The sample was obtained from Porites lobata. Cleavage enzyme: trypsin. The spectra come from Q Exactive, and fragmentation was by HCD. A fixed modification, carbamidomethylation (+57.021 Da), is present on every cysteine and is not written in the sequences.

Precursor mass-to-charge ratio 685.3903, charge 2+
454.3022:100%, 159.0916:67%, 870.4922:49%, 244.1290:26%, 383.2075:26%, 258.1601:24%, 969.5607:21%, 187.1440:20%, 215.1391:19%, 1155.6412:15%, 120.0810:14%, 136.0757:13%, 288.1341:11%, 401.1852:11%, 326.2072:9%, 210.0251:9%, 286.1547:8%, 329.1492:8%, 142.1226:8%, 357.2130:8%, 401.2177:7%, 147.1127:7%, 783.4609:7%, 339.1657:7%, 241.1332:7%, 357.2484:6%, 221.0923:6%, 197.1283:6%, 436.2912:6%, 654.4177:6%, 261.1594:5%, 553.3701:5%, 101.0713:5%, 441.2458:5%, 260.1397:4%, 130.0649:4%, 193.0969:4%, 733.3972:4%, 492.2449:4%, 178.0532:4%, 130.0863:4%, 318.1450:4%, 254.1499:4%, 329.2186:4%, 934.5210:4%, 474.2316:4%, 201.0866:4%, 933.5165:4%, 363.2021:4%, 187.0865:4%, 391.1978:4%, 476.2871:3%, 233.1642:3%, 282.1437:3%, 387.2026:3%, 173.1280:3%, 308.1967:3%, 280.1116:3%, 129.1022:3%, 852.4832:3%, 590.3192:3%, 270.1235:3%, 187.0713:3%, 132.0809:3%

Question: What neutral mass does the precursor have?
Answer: With 1.00728 as the proton mass, (m/z − 1.00728) × 2 = 1368.766 Da.

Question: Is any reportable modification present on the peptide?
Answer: No, none.

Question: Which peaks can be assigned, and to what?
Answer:
129.10  y1-H2O
130.09  y1-NH3
147.11  y1
159.09  Imm-W
187.14  a2
197.13  b2-H2O
215.14  b2
258.16  internal WV-CO
260.14  internal TW-CO
270.12  internal TW-H2O
286.15  internal WV
288.13  internal TW
308.20  internal PPL
357.25  y3
383.21  b3-H2O
387.20  internal TWV
401.22  b3
436.29  y4-H2O
454.30  y4
474.23  internal TWVS
553.37  y5
654.42  y6
783.46  y7
852.48  y8-H2O
870.49  y8
969.56  y9
1155.64  y10

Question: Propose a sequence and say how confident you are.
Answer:
1) ITWVSETVPPLK 0.99

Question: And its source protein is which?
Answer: ADF-H domain-containing protein (PLOB_00004569, A0ABN8NBZ1), residues 30 to 41.

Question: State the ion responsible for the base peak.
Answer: Assignment for m/z 454.3022: y4, i.e. the last 4 residues (PPLK), charge 1+.